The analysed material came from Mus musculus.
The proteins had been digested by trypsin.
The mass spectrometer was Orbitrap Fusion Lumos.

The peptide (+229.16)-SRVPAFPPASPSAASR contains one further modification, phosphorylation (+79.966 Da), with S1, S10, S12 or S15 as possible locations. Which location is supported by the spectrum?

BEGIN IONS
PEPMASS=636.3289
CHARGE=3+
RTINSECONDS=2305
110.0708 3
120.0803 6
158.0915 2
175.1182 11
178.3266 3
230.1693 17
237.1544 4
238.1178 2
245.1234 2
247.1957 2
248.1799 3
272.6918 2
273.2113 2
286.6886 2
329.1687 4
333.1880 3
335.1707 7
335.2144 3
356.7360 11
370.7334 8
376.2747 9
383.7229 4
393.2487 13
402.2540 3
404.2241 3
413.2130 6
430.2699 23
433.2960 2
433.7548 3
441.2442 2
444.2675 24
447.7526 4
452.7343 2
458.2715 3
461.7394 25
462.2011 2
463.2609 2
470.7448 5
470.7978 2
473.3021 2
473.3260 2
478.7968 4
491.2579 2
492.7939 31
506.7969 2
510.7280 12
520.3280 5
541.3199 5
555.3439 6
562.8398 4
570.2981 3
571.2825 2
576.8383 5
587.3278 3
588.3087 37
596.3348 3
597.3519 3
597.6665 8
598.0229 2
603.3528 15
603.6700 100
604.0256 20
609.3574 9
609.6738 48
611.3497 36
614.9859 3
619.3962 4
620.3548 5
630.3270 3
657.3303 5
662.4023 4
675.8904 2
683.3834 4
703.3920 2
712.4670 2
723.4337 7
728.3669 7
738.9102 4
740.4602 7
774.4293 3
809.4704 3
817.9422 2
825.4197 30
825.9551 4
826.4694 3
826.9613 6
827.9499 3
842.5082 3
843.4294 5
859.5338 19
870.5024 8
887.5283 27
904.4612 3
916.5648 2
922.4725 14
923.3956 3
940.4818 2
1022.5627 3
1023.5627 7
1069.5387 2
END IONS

The peptide is (+229.16)-SRVPAFPPAS(+79.97)PSAASR; the site is S10. With the modification on S10 there is a fit to y5 at 491.2579 and y6 at 588.3087; with it on S12 there is not. y3 at 333.1880, y4 at 404.2241 and y6 at 588.3087: consistent with S10, not with S15. The assignment to S10 agrees with b6++ at 444.2675, b7++ at 492.7939 and b6 at 887.5283, while the assignment to S1 does not.

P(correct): 99%
Peak identities:
mz,ion
175.1182,y1
333.1880,y3
404.2241,y4
491.2579,y5
588.3087,y6
923.3956,y9
462.2011,y9++
510.7280,y10++
473.3021,b2
237.1544,b2++
286.6886,b3++
335.2144,b4++
740.4602,b5
370.7334,b5++
887.5283,b6
444.2675,b6++
492.7939,b7++
541.3199,b8++
576.8383,b9++
158.0915,y1-NH3
245.1234,y2-NH3
570.2981,y6-H2O
571.2825,y6-NH3
657.3303,y7-H3PO4
329.1687,y7-H3PO4++
728.3669,y8-H3PO4
825.4197,y9-H3PO4
413.2130,y9-H3PO4++
922.4725,y10-H3PO4
461.7394,y10-H3PO4++
1069.5387,y11-H3PO4
555.3439,b3-NH3
723.4337,b5-NH3
870.5024,b6-NH3
611.3497,b10-H3PO4++
703.3920,b12-H3PO4++
738.9102,b13-H3PO4++
774.4293,b14-H3PO4++
817.9422,b15-H3PO4++
712.4670,a5
859.5338,a6
603.6700,precursor-H3PO4+++
630.3270,precursor-H2O+++
120.0803,imm. F
230.1693,intact tag